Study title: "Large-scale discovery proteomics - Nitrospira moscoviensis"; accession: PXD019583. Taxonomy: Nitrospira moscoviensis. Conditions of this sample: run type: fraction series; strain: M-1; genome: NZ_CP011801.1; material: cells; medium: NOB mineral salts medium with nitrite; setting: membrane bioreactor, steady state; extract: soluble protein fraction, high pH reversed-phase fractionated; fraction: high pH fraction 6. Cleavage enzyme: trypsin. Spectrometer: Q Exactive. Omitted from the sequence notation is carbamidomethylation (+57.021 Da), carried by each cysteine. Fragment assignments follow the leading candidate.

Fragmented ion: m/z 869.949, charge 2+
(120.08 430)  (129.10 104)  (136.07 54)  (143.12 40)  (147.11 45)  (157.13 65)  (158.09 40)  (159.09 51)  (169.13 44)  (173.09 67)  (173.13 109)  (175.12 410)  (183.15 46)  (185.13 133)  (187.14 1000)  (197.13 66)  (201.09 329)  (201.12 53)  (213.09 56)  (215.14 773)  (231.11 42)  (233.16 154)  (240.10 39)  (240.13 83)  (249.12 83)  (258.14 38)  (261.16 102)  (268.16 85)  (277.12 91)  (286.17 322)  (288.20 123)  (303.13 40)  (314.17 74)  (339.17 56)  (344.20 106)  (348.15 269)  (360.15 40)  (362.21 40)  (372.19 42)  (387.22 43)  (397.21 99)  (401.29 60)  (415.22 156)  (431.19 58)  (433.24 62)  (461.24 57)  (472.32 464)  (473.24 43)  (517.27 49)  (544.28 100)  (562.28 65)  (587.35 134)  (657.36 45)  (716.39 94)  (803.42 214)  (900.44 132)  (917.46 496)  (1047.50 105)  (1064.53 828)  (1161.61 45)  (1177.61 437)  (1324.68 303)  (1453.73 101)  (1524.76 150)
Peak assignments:
  175.12 y1 +R
  288.20 y2 +I
  401.29 y3 +L
  472.32 y4 +A
  587.35 y5 +D
  716.39 y6 +E
  803.42 y7 +S
  917.46 y8 +N
  1064.53 y9 +F
  1177.61 y10 +L
  1324.68 y11 +F
  1453.73 y12 +E
  1524.76 y13 +A
  215.14 b2 +TL
  286.17 b3 +A
  415.22 b4 +E
  562.28 b5 +F
  158.09 y1-NH3
  900.44 y8-NH3
  1047.50 y9-NH3
  197.13 b2-H2O
  268.16 b3-H2O
  397.21 b4-H2O
  544.28 b5-H2O
  657.36 b6-H2O
  187.14 a2
  387.22 a4
  157.13 int LA-CO
  173.09 int AE-CO
  185.13 int LA
  201.09 int AE
  233.16 int FL-CO
  249.12 int EF-CO
  261.16 int FL
  277.12 int EF
  314.17 int LAE
  348.15 int AEF
  461.24 int LAEF
  120.08 imm F
Sequence: TLAEFLFNSEDALIR
Assignment confidence: 0.99
Calculated mass: 1737.8938 Da | Matched intensity: 86% | Bond coverage: 13 of 14 | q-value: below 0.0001 | Organism: Nitrospira moscoviensis | Precursor neutral mass: 1737.883 Da